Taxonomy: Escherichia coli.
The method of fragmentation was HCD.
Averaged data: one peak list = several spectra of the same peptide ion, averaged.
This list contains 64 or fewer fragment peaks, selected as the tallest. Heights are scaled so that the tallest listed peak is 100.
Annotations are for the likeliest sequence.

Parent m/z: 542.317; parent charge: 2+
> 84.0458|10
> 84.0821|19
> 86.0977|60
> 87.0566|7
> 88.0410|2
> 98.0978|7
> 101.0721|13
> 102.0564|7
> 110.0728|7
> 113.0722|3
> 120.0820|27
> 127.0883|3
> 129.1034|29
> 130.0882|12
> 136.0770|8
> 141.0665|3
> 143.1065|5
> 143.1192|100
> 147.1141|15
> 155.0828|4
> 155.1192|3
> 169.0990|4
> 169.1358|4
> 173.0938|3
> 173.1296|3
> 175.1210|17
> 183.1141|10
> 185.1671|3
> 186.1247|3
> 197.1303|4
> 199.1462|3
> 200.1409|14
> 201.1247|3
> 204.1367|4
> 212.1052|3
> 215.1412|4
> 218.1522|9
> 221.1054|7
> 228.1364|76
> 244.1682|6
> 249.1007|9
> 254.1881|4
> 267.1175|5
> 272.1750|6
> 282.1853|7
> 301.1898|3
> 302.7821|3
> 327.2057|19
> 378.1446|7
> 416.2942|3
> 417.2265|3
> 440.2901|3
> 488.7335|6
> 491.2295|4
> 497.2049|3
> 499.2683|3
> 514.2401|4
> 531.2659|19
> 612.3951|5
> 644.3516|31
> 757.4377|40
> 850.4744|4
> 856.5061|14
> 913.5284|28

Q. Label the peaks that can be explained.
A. 175.1210 -> y1 +R, 417.2265 -> y3 +NQ, 531.2659 -> y4 +N, 644.3516 -> y5 +L, 757.4377 -> y6 +L, 856.5061 -> y7 +V, 913.5284 -> y8 +G, 228.1364 -> b2 +(cam)-LG, 327.2057 -> b3 +V, 440.2901 -> b4 +L, 514.2401 -> y4-NH3, 143.1192 -> a1, 200.1409 -> a2, 84.0458 -> Imm-Q-NH3, 86.0977 -> Imm-L/I, 87.0566 -> Imm-N, 101.0721 -> Imm-Q

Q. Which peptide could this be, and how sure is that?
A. (cam)-LGVLLNNQR (prob. 0.99)

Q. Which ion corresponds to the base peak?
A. Identity of m/z 143.1192: a1 - the first residue (L), charge 1+, minus CO.

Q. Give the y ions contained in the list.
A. y1, y3, y4, y5, y6, y7 and y8.

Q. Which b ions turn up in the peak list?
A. b2, b3 and b4.